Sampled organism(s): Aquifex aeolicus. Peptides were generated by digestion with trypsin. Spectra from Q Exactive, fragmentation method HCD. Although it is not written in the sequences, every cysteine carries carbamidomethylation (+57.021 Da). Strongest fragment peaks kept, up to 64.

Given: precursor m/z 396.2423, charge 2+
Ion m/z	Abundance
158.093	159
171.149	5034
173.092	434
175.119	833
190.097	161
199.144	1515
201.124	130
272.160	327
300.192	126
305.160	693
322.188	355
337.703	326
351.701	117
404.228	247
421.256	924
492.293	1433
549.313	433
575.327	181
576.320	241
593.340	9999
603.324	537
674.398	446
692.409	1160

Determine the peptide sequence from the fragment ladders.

Given a precursor m/z of 396.2423 and a charge of 2+, the neutral mass equals 790.470 Da.

y series, read from the C-terminus, beginning at water plus a proton (19.018):
y1 175.119: +156.101 = R
y2 322.188: +147.069 = F
y3 421.256: +99.068 = V
y4 492.293: +71.037 = A
y5 593.340: +101.047 = T
y6 692.409: +99.069 = V
Last y ion to MH+: 99.07 = V

b ladder, read from the N-terminal end, beginning with a proton (1.007):
b2 199.144: +198.137 = possibly V + V
b3 300.192: +101.048 = T

We match the spectrum to VVTAVFR, calculated mass 790.470 Da.

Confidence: 99%
Matched peaks: 158.093 -> y1-NH3 | 171.149 -> a2 | 173.092 -> int(TA) | 175.119 -> y1 | 199.144 -> b2 | 201.124 -> int(VT) | 272.160 -> int(VTA) | 300.192 -> b3 | 305.160 -> y2-NH3 | 322.188 -> y2 | 337.703 -> y6-H2O++ | 404.228 -> y3-NH3 | 421.256 -> y3 | 492.293 -> y4 | 575.327 -> y5-H2O | 576.320 -> y5-NH3 | 593.340 -> y5 | 674.398 -> y6-H2O | 692.409 -> y6